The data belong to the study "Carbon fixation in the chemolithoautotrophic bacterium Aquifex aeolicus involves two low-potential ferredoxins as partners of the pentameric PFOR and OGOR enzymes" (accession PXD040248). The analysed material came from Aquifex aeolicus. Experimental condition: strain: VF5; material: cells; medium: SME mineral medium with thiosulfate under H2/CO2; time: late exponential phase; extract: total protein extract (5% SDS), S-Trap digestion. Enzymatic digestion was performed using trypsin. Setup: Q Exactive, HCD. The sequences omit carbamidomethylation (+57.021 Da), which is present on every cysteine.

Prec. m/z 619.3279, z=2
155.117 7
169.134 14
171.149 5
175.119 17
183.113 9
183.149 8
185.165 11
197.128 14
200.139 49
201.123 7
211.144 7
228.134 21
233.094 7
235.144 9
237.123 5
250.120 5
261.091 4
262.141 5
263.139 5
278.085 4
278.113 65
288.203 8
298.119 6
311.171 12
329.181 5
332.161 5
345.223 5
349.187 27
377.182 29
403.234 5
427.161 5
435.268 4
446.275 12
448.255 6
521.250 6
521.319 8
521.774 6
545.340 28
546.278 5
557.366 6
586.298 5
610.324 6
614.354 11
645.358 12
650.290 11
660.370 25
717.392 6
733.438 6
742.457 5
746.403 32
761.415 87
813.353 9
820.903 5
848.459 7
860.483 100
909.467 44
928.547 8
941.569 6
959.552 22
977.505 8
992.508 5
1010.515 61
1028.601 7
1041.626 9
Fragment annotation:
| m/z | ion |
|---|---|
| 175.12 | y1 |
| 288.20 | y2 |
| 645.36 | y5 |
| 746.40 | y6 |
| 909.47 | y7 |
| 1010.52 | y8 |
| 228.13 | b2 |
| 329.18 | b3 |
| 992.51 | y8-H2O |
| 311.17 | b3-H2O |
| 200.14 | a2 |
| 610.32 | prec-H2O^2 |
Candidate peptides:
#1 NLTYTVEELR (confidence 99%)
Theoretical neutral mass: 1236.6350 Da; Error: +5.0 ppm; Matched intensity: 28%; Observed mass: 1236.641 Da; Residues the ladder does not order: N1-L2, V6-E8
Probably mixed in: GGYVVTDVTLGR (2+, m/z 618.83): b3 278.11, y3 345.22, b4 377.18, y4 446.28, y5 545.34, y6 660.37, y7 761.42, y8 860.48, y9 959.55